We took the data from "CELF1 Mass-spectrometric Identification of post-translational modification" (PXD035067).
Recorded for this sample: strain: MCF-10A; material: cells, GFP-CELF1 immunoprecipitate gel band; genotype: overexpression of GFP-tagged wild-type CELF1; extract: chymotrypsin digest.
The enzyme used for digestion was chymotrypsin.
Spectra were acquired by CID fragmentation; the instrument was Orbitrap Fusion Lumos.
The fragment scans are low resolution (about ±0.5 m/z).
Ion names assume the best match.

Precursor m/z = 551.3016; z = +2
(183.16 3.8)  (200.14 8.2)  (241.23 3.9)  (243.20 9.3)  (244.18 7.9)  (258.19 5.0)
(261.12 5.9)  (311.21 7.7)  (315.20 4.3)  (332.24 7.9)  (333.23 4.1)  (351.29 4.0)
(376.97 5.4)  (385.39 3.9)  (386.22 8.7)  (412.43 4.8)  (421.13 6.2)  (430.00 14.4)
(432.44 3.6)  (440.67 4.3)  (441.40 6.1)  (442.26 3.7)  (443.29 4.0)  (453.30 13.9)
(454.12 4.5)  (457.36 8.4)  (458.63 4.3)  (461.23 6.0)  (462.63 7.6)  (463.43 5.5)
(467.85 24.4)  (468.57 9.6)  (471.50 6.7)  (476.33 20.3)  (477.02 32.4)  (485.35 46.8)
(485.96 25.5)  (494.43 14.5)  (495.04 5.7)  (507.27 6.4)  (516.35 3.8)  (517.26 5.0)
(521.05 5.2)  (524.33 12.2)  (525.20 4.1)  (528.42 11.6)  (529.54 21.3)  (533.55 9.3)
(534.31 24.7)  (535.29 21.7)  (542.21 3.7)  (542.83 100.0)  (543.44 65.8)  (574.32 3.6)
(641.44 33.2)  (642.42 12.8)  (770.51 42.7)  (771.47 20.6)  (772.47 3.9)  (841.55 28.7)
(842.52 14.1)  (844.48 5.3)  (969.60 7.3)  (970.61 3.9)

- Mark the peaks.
  485.35 is b9^2; 770.51 is b7; 641.44 is b6; 841.55 is b8; 771.47 is b7+i; 842.52 is b8+i; 642.42 is b6+i; 528.42 is b5; 243.20 is y2-H2O; 386.22 is b3; 457.36 is b4; 332.24 is y3; 969.60 is b9; 461.23 is y4; 261.12 is y2; 844.48 is y8; 258.19 is b2; 315.20 is y3-NH3; 443.29 is y4-H2O; 241.23 is b2-NH3; 970.61 is b9+i; 574.32 is y5

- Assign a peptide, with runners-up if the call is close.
  TRKAALEAQN [0.99]